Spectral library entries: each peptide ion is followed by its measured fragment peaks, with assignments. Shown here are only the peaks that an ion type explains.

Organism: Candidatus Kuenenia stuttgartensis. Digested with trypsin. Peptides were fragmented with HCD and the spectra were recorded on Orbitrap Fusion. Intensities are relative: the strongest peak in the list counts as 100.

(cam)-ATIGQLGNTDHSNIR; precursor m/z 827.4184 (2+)
- 175.120  9.6 y1+
- 186.088  6.1 int GQ
- 202.120  6.6 a2+
- 212.104  51.2 b2-H2O+
- 230.115  33.6 b2+
- 288.205  3.0 y2+
- 299.173  13.9 int IGQ
- 325.189  40.2 b3-H2O+
- 343.199  6.8 b3+
- 382.210  3.5 b4-H2O+
- 400.221  10.4 b4+
- 402.248  5.3 y3+
- 489.280  16.7 y4+
- 507.244  4.9 y9++
- 510.270  3.5 b5-H2O+
- 528.280  20.1 b5+
- 563.786  7.1 y10++
- 618.810  3.4 y11-H2O++
- 619.303  6.9 y11-NH3++
- 626.340  46.5 y5+
- 627.816  3.4 y11++
- 641.365  11.3 b6+
- 647.321  2.9 y12-H2O++
- 647.813  7.1 y12-NH3++
- 656.327  28.7 y12++
- 703.864  2.7 y13-H2O++
- 704.356  6.3 y13-NH3++
- 712.869  29.7 y13++
- 741.368  13.0 y6+
- 754.886  3.2 y14-NH3++
- 763.393  14.1 y14++
- 818.418  12.9 p-H2O++
- 818.911  16.0 p-NH3++
- 842.415  15.0 y7+
- 956.459  17.0 y8+
- 995.470  5.6 y9-H2O+
- 996.454  8.1 y9-NH3+
- 1013.481  100.0 y9+
- 1109.538  4.5 y10-NH3+
- 1126.565  55.0 y10+
- 1165.565  3.2 b11+
- 1237.599  5.3 y11-NH3+
- 1254.624  16.2 y11+
- 1293.636  4.5 y12-H2O+
- 1294.620  13.6 y12-NH3+
- 1311.646  77.6 y12+
- 1407.708  3.2 y13-NH3+
- 1424.730  24.3 y13+
Match probability: 85%

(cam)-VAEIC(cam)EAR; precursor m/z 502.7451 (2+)
- 129.103  100.0 a1+
- 175.120  7.1 y1+
- 200.141  46.4 a2+
- 201.088  1.6 int AE
- 228.135  18.7 b2+
- 246.157  12.8 y2+
- 290.082  2.6 int C(cam)E
- 324.662  1.7 y5++
- 357.179  9.7 b3+
- 361.120  1.9 int C(cam)EA
- 375.201  4.3 y3+
- 518.205  3.6 y4-NH3+
- 535.232  25.0 y4+
- 648.317  35.2 y5+
- 777.359  90.6 y6+
- 848.397  81.3 y7+
Match probability: 85%